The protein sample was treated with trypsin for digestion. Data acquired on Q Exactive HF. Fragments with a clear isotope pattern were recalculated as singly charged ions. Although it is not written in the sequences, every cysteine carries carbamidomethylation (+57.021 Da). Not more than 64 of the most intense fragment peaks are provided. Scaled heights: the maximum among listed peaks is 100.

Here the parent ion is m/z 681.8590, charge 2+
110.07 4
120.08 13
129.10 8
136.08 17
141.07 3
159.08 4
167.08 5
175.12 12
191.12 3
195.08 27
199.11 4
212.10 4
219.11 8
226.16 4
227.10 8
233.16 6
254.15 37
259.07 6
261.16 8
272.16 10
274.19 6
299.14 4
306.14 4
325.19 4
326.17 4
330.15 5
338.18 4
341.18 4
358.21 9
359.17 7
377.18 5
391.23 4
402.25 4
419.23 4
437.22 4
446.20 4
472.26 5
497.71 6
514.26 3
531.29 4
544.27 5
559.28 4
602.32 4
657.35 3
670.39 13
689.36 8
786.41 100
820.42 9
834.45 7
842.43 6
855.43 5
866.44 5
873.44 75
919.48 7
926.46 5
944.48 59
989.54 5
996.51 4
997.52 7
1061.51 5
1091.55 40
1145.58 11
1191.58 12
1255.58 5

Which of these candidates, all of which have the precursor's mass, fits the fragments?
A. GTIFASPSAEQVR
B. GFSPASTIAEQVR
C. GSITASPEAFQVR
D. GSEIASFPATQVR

A
A count of matched b and y ions gives 14 for A, 6 for B, 3 for C and 3 for D.

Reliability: very high, 99%
Annotated peaks: {"immonium F": 120.08, "b2-H2O+": 141.07, "b2+": 159.08, "y1+": 175.12, "int FA-CO": 191.12, "int FA": 219.11, "int IF-CO": 233.16, "b3-H2O+": 254.15, "int IF": 261.16, "b3+": 272.16, "y2+": 274.19, "int FAS": 306.14, "a4+": 391.23, "y3+": 402.25, "b4+": 419.23, "y8++": 437.22, "b5-H2O+": 472.26, "y4-NH3+": 514.26, "y4+": 531.29, "b6-H2O+": 559.28, "y5+": 602.32, "y6+": 689.36, "y7+": 786.41, "y8-H2O+": 855.43, "y8+": 873.44, "y9-H2O+": 926.46, "y9+": 944.48, "y10+": 1091.55}